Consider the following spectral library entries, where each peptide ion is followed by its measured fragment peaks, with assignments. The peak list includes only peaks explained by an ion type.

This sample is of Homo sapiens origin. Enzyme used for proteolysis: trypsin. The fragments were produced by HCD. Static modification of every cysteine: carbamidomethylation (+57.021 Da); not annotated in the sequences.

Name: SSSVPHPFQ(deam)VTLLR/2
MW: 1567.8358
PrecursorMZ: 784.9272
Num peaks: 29
110.07 112 H immonium
120.08 21 F immonium
157.06 39 b2-H2O
173.13 14 internal VT-CO
175.07 15 b2
175.12 70 y1
199.18 38 internal LL-CO
201.12 14 internal VT
207.13 103 internal PH-CO
227.18 14 internal LL
235.12 546 internal PH
244.09 291 b3-H2O
262.10 49 b3
343.16 102 b4-H2O
502.34 22 y4
547.31 44 y9-H2O++
556.32 15 y9++
567.29 19 a6
577.27 40 b6-H2O
595.29 47 b6
601.41 65 y5
604.85 73 y10++
730.45 42 y6
775.93 17 precursor-H2O++
877.52 41 y7
957.56 14 y8-NH3
974.57 999 y8
1111.64 82 y9
1208.69 487 y10
ID confidence: 0.99